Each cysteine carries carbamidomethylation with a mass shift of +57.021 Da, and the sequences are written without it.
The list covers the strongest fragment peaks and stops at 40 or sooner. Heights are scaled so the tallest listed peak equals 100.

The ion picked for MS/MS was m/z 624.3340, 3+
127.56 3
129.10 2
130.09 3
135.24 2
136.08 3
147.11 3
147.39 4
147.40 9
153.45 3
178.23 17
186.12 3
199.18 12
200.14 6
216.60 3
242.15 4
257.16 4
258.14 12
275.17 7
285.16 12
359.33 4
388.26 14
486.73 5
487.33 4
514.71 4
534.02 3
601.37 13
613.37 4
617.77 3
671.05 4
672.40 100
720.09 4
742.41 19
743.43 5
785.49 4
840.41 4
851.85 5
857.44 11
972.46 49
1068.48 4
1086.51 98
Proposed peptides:
  IIRETEN(deam)DNIANVLQK (confidence 0.99)
Molecular formula: C79H135N23O29; Calculated monoisotopic mass: 1869.9796 Da; Intensity explained: 81%; Protein: Importin-7 isoform X1 (LOC113508374, A0A7E5X1V3); Residues: 551-566; Species: Trichoplusia ni; Residues whose order the peaks leave open: I1-T5
Labelled peaks: y1-H2O = 129.10; y1-NH3 = 130.09; y1 = 147.11; a2 = 199.18; internal LQ = 242.15; y2-H2O = 257.16; y2-NH3 = 258.14; y2 = 275.17; internal ANV = 285.16; y3 = 388.26; b8²⁺ = 486.73; y4 = 487.33; y5 = 601.37; b5 = 613.37; y6 = 672.40; b6 = 742.41; y7 = 785.49; b7-NH3 = 840.41; b7 = 857.44; b8 = 972.46; b9 = 1086.51

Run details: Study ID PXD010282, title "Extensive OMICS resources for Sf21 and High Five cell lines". The study covers Spodoptera frugiperda and Trichoplusia ni. Sample conditions: strain: High Five; material: cells; extract: tryptic peptides, high pH reversed-phase prefractionated; method: MaxQuant Andromeda peak list, HCD FTMS. Peptides were produced with trypsin as the protease. These are deconvoluted peaks, so an ion of higher charge, the precursor included, can appear at its 1+ m/z.